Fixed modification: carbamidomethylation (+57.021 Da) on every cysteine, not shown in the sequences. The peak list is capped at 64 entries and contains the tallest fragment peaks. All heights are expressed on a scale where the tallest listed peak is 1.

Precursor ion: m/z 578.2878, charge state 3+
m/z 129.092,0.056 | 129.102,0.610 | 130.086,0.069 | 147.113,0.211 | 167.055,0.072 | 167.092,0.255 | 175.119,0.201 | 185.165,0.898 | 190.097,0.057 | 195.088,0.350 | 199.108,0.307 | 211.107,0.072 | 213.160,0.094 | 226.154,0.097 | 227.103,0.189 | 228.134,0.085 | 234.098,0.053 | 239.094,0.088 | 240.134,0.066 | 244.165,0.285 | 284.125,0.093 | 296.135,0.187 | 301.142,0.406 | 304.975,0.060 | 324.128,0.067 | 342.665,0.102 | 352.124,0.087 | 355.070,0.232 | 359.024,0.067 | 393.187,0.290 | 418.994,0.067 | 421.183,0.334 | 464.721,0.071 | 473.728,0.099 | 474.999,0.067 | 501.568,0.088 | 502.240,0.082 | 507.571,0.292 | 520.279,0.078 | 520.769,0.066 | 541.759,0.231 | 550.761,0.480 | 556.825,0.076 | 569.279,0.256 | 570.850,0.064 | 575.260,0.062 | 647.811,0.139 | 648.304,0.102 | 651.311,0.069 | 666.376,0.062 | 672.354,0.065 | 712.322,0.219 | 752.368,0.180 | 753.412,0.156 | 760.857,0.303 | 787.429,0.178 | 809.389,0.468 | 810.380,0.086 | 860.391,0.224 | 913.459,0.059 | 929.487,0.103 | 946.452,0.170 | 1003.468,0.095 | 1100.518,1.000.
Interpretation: LVPEGHPGHGTGYQQR - 0.99
Modified residues: none; Formula: C75H113N25O23; Calculated monoisotopic mass: 1731.8441 Da; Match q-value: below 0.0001; Source protein: UBX domain-containing protein 4 (DPMN_058112, A0A9D4C151); Organism: Dreissena polymorpha; Measured neutral mass: 1731.842 Da; Order not shown by the fragments: G5-H6, G12-Q15
Annotation: internal GH-CO at 167.09, y1+ at 175.12, a2+ at 185.17, internal GH at 195.09, internal PE-CO at 199.11, b2+ at 213.16, internal PE at 227.10, internal PEG at 284.13, internal HGT at 296.14, internal EGH at 324.13, internal PEGH at 421.18, y8-H2O++ at 464.72, y8++ at 473.73, y9++ at 502.24, y14+++ at 507.57, y10-H2O++ at 541.76, y10++ at 550.76, internal PEGHPG at 575.26, y12++ at 647.81, y5+ at 651.31, y13++ at 712.32, y6+ at 752.37, y14++ at 760.86, y7+ at 809.39, y15++ at 810.38, y8+ at 946.45, y9+ at 1003.47, y10+ at 1100.52

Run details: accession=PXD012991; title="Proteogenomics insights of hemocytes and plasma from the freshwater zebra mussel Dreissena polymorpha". The sample was obtained from Dreissena polymorpha. The protease here was trypsin. The mass spectrometer was Q Exactive.